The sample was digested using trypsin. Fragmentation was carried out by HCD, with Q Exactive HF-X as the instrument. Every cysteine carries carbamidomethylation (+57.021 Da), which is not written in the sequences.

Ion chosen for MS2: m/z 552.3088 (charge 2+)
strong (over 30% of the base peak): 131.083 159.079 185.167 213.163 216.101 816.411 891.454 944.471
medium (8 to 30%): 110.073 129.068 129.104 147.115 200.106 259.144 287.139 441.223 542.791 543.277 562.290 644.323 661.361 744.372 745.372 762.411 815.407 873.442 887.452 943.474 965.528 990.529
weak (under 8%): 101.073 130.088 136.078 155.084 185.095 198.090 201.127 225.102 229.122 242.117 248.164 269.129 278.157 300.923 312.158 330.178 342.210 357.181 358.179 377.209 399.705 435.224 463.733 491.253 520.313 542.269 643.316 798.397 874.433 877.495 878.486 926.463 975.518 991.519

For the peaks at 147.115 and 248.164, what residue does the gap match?
Observed difference: 101.049. Matching residue: threonine (T). Residue mass: 101.048.

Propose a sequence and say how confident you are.
IVETVANETK
Probability correct: 99%
Also possible: none

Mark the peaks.
| m/z | ion |
|---|---|
| 147.12 | y1 |
| 248.16 | y2 |
| 377.21 | y3 |
| 491.25 | y4 |
| 562.29 | y5 |
| 661.36 | y6 |
| 762.41 | y7 |
| 891.45 | y8 |
| 990.53 | y9 |
| 213.16 | b2 |
| 342.21 | b3 |
| 129.10 | y1-H2O |
| 130.09 | y1-NH3 |
| 873.44 | y8-H2O |
| 874.43 | y8-NH3 |
| 185.17 | a2 |

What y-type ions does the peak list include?
y1, y2, y3, y4, y5, y6, y7, y8 and y9.

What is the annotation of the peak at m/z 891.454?
The peak at m/z 891.454 is the ion y8, which here means the last 8 residues (ETVANETK), charge 1+.

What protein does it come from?
Probable manganese-dependent inorganic pyrophosphatase (ppaC, A0AAW9JYZ6, Carnobacterium maltaromaticum), residues 60 to 69.

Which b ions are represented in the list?
b2 and b3.